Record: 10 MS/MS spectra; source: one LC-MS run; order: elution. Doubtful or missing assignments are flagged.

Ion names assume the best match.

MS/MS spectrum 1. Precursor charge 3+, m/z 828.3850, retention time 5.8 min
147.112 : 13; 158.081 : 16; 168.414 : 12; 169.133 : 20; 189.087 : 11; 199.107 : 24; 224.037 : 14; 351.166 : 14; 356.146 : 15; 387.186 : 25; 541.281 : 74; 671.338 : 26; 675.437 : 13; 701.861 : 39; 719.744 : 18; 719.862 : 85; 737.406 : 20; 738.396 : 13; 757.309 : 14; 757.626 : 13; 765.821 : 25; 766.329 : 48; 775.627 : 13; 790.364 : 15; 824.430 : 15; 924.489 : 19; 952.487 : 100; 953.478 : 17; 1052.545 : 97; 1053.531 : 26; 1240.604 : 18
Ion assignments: 147.112 y1, 387.186 y3-18, 541.281 b4, 737.406 b6, 757.309 y12-17^2+, 765.821 y12^2+, 766.329 y12^2+ isotope, 824.430 b7, 924.489 a8, 952.487 b8
Top hit: RQQQPVSQPEEEQQQQEEEK via the M+1 peak
How sure: high
Competing matches: -
Bonds covered: 5 of 19 | Protein match: LIM-type zinc finger-containing protein (DDB_G0290575, Q54FV6)

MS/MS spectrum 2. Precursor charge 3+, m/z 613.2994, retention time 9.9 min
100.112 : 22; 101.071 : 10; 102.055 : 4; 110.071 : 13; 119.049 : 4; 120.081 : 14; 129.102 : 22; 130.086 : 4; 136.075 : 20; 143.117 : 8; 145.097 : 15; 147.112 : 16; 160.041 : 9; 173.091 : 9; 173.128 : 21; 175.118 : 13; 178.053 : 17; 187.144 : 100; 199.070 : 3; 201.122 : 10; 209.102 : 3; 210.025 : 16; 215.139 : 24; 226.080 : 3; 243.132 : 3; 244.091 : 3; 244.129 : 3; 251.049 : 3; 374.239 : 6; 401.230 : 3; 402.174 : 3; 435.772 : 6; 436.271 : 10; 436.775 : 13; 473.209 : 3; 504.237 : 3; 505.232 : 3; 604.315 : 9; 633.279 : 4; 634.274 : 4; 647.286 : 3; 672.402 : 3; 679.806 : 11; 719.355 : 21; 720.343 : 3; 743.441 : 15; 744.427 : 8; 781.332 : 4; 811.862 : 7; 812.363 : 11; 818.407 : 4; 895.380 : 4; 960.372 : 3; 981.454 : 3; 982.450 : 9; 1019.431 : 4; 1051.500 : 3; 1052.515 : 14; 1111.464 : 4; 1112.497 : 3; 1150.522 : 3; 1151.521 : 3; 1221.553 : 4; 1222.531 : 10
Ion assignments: 102.055 E immonium, 110.071 H immonium, 129.102 y1-18, 130.086 y1-17, 136.075 Y immonium, 147.112 y1, 187.144 a2, 215.139 b2, 374.239 y3, 402.174 internal YTH, 719.355 y6
Top hit: TIYTHATC(+57.02)AVDTENIK via the M+1 peak
How sure: moderate
Competing matches: -

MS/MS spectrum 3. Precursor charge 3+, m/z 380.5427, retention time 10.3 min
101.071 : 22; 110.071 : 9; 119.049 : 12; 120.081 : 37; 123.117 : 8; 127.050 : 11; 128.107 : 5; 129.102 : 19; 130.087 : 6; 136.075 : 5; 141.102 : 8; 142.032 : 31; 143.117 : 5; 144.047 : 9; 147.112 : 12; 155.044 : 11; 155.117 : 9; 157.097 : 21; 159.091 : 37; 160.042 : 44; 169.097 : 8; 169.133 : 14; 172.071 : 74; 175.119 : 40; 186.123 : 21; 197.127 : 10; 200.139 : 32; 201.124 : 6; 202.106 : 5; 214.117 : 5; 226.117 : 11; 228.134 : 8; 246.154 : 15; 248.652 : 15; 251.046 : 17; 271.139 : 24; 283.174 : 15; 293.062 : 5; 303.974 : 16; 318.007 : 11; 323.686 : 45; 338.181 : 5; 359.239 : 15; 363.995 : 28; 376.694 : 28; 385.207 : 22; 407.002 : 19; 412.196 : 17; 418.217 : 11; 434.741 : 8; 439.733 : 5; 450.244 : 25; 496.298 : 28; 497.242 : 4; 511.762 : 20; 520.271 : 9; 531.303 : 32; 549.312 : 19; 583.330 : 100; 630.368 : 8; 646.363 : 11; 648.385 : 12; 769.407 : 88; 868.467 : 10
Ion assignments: 110.071 H immonium, 129.102 a2, 157.097 b2, 159.091 W immonium, 172.071 internal GN, 175.119 y1, 186.123 internal NV-28, 214.117 internal NV, 246.154 y2, 248.652 y4^2+, 271.139 b3, 338.181 internal SHL, 359.239 y3, 376.694 y6-17^2+, 385.207 y6^2+, 434.741 y7^2+, 496.298 y4, 511.762 y9-17^2+, 520.271 y9^2+, 583.330 y5, 769.407 y6, 868.467 y7
Top hit: VGNVWSHLAR via the M+1 peak
How sure: very high
Competing matches: -
Bonds covered: 9 of 9 | Protein match: J domain-containing protein (dnajc13, Q54LZ3)

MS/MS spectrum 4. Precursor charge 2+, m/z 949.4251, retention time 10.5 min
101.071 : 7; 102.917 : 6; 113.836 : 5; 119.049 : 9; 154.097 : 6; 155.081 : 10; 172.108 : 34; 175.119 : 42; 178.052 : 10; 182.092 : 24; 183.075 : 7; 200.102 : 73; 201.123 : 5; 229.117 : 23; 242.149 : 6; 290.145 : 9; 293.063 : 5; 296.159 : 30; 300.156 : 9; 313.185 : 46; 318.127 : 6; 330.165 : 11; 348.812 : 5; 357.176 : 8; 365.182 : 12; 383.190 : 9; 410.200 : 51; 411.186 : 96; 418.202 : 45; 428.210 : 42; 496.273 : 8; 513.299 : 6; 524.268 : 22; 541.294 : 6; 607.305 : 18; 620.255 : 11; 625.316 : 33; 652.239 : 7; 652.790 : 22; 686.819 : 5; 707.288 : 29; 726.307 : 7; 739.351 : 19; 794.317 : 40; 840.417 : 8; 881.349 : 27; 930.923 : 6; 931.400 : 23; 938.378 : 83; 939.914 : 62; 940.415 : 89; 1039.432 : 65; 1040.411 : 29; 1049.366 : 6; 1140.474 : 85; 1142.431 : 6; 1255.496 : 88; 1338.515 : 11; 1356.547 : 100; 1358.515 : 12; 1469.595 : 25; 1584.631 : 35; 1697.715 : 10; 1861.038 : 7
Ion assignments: 101.071 a1, 172.108 a2, 175.119 y1, 182.092 b2-18, 183.075 b2-17, 200.102 b2, 201.123 internal LD-28, 229.117 internal LD, 290.145 y2, 296.159 b3-17, 300.156 internal ALD, 313.185 b3, 318.127 internal TDT, 330.165 internal DLT, 410.200 b4-18, 411.186 b4-17, 418.202 y3, 428.210 b4, 513.299 a5, 524.268 b5-17, 541.294 b5, 620.255 y5, 625.316 b6-17, 707.288 y6, 726.307 y14-18^2+, 739.351 b7-18, 794.317 y7, 840.417 b8-18, 881.349 y8, 938.378 y9, 939.914 p-18^2+, 940.415 p-17^2+, 1039.432 y10, 1140.474 y11, 1255.496 y12, 1338.515 y13-18, 1356.547 y13, 1584.631 y15, 1697.715 y16
Top hit: QALDLTDTTGSSSSDQDR via the M+1 peak
How sure: very high
Competing matches: -
Bonds covered: 15 of 17 | Protein match: Dynein heavy chain, cytoplasmic (dhcA, P34036)

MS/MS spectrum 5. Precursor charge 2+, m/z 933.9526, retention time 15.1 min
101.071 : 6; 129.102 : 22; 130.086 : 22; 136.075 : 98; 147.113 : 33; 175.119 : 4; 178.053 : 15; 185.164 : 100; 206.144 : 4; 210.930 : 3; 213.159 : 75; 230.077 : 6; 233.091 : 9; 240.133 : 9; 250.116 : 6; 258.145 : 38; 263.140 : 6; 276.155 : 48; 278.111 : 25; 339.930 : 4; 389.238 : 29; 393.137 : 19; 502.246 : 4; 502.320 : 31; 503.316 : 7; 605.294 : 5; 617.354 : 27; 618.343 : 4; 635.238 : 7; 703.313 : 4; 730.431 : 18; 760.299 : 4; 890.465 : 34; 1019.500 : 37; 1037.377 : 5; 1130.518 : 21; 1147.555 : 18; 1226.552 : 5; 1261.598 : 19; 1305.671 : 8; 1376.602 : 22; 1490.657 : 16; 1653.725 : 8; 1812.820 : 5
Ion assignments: 101.071 Q immonium, 129.102 y1-18, 130.086 y1-17, 136.075 Y immonium, 147.113 y1, 185.164 a2, 213.159 b2, 230.077 internal ND, 250.116 internal YN-28, 258.145 y2-18, 263.140 internal VY, 276.155 y2, 278.111 internal YN, 389.238 y3, 393.137 internal YND, 502.320 y4, 605.294 b5, 617.354 y5, 730.431 y6, 890.465 y7, 1019.500 y8, 1130.518 y9-17, 1147.555 y9, 1261.598 y10, 1490.657 y12, 1653.725 y13
Top hit: IVYNDNQEC(+57.02)LDLIEK via the M+1 peak
How sure: very high
Competing matches: -
Bonds covered: 12 of 14 | Protein match: Myosin-I heavy chain (myoI, Q9U1M8)

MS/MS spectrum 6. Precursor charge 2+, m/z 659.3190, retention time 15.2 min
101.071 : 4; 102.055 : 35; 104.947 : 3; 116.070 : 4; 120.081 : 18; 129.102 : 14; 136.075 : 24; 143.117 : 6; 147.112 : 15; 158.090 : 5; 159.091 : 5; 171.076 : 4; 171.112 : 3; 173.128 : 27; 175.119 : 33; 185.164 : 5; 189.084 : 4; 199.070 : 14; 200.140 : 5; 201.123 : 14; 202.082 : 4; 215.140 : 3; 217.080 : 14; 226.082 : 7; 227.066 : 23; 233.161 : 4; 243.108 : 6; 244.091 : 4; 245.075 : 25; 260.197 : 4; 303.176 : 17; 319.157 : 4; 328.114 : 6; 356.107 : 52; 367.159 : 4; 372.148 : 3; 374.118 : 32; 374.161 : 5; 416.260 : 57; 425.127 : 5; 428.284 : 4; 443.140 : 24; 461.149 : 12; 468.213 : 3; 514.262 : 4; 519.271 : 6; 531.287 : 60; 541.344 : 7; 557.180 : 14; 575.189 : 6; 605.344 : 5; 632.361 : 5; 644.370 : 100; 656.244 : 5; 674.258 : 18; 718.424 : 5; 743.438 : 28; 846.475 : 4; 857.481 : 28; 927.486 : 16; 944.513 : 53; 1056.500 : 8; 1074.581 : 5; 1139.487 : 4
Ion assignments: 101.071 Q immonium, 102.055 E immonium, 158.090 y1-17, 175.119 y1, 202.082 internal SN, 217.080 a2, 227.066 b2-18, 245.075 b2, 303.176 y2, 356.107 b3-18, 374.118 b3, 416.260 y3, 443.140 b4-18, 461.149 b4, 514.262 y4-17, 531.287 y4, 557.180 b5-18, 575.189 b5, 644.370 y5, 656.244 b6-18, 674.258 b6, 743.438 y6, 857.481 y7, 927.486 y8-17, 944.513 y8
Top hit: (+27.99)-DTESNVLDLQR
How sure: high
Competing matches: -
Precursor mass error: +2.0 ppm | Bonds covered: 9 of 10 | Protein match: Myosin-2 heavy chain (mhcA, P08799)

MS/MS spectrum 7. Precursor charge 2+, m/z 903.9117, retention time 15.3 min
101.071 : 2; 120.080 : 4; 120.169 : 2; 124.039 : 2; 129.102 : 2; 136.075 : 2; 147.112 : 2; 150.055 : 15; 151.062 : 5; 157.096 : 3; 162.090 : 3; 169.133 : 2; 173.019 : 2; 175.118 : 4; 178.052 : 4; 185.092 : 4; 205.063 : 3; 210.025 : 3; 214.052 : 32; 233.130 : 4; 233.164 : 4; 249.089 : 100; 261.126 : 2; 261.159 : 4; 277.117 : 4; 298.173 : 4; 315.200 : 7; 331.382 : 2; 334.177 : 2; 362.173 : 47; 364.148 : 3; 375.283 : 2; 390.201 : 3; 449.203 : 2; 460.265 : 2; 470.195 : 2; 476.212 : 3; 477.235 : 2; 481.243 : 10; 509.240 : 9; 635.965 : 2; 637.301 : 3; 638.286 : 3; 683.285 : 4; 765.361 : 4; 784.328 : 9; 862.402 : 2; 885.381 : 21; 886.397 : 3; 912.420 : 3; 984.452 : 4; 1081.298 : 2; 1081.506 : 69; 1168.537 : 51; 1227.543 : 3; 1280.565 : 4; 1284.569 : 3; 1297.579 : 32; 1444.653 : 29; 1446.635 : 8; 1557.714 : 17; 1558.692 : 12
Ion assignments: 120.080 F immonium, 175.118 y1, 185.092 b2-64, 233.130 internal M(+15.99)I-28, 233.164 internal IF-28, 249.089 b2, 261.126 internal M(+15.99)I, 261.159 internal IF, 277.117 internal FE, 298.173 b3-64, 334.177 a3, 362.173 b3, 364.148 internal FES, 390.201 internal IFE, 477.235 internal IFES, 481.243 a4, 509.240 b4, 638.286 b5, 683.285 y5, 885.381 y7, 984.452 y8, 1081.506 y9, 1168.537 y10, 1297.579 y11, 1444.653 y12
Top hit: TM(+15.99)IFESPVTTC(+57.02)SFNR via the M+1 peak
How sure: very high
Competing matches: -
Bonds covered: 9 of 14 | Protein match: WD40 repeat-containing protein (DDB_G0293070, Q54CB5)

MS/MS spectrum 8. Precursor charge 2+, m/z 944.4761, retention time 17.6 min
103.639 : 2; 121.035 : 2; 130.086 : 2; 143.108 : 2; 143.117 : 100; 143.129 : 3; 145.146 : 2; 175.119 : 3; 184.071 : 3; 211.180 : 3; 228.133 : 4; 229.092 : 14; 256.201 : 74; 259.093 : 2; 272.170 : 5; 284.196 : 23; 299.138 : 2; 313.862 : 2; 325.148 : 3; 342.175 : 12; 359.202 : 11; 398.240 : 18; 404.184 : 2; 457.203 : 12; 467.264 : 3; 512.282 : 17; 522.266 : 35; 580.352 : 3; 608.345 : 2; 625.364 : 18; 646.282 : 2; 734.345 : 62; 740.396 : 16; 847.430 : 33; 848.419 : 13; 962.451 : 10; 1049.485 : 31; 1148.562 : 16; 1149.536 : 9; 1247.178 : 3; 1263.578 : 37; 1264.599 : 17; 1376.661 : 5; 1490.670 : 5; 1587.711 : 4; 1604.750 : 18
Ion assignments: 143.117 a1, 175.119 y1, 228.133 internal IN, 229.092 internal NN, 256.201 a2, 272.170 y2, 284.196 b2, 342.175 y3-17, 359.202 y3, 398.240 b3, 457.203 internal NNLD, 512.282 b4, 522.266 y4, 608.345 b5-17, 625.364 b5, 734.345 y6, 740.396 b6, 847.430 y7, 962.451 y8, 1049.485 y9, 1148.562 y10, 1263.578 y11, 1376.661 y12, 1587.711 y14-17, 1604.750 y14
Top hit: (+57.02)-IINNLDVSDIPDYSPR
How sure: moderate
Competing matches: -

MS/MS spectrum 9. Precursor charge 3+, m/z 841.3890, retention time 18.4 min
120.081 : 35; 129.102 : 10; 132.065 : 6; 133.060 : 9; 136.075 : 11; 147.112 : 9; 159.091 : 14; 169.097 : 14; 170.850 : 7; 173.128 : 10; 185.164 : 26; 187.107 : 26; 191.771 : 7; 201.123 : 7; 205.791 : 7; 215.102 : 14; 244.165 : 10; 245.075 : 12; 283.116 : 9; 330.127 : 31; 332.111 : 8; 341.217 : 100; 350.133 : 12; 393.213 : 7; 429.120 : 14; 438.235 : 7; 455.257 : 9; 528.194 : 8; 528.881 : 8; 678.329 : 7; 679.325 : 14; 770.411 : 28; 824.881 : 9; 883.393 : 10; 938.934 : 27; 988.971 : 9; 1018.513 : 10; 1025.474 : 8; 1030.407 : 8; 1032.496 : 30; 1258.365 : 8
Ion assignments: 120.081 F immonium, 129.102 y1-18, 147.112 y1, 169.097 internal PA, 187.107 a2, 215.102 b2, 244.165 y2, 245.075 internal DE, 330.127 b3, 341.217 y3, 350.133 internal DSF, 438.235 y4-17, 455.257 y4, 528.194 b5-18, 679.325 y12^2+, 770.411 y7, 824.881 y15^2+, 938.934 y17^2+, 1018.513 y9
Top hit: VDDESVLDGSFHDSFTPAFNPPK via the M+1 peak
How sure: high
Competing matches: -
Bonds covered: 11 of 22 | Protein match: Calnexin (cnxA, Q55BA8)

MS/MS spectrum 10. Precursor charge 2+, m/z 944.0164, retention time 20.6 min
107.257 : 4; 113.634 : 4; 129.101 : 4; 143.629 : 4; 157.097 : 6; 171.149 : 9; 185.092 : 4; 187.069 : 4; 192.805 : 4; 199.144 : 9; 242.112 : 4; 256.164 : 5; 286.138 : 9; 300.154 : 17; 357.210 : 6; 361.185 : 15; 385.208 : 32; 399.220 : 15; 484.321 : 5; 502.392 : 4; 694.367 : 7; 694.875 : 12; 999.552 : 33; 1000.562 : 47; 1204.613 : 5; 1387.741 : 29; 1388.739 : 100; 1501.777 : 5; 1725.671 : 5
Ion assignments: 171.149 a2, 199.144 b2, 242.112 internal PSG, 256.164 b3, 286.138 internal VGE, 300.154 internal GEI, 357.210 a4, 385.208 b4, 399.220 internal VGEI, 484.321 y4, 694.367 y13^2+, 694.875 y13^2+ isotope, 999.552 y9, 1000.562 y9 isotope, 1387.741 y13, 1388.739 y13 isotope
Top hit: VVGEIPSGFPSPSFPLVR via the M+2 peak
How sure: high
Competing matches: -
Bonds covered: 6 of 17 | Protein match: STAS domain-containing protein (DDB_G0276663, Q551C0)

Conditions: Species listed for the study: Dictyostelium discoideum and Salmonella enterica subsp. enterica serovar Typhimurium str. 14028S. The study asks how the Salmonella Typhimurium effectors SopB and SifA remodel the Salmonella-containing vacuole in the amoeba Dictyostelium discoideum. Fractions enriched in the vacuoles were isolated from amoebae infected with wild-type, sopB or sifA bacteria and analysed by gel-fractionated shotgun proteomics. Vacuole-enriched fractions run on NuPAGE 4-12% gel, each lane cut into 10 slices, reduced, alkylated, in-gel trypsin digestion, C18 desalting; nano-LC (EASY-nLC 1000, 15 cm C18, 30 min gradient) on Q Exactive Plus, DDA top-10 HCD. Sample conditions: fraction: gel slice 1. The protease used was trypsin. Fragmentation mode: HCD.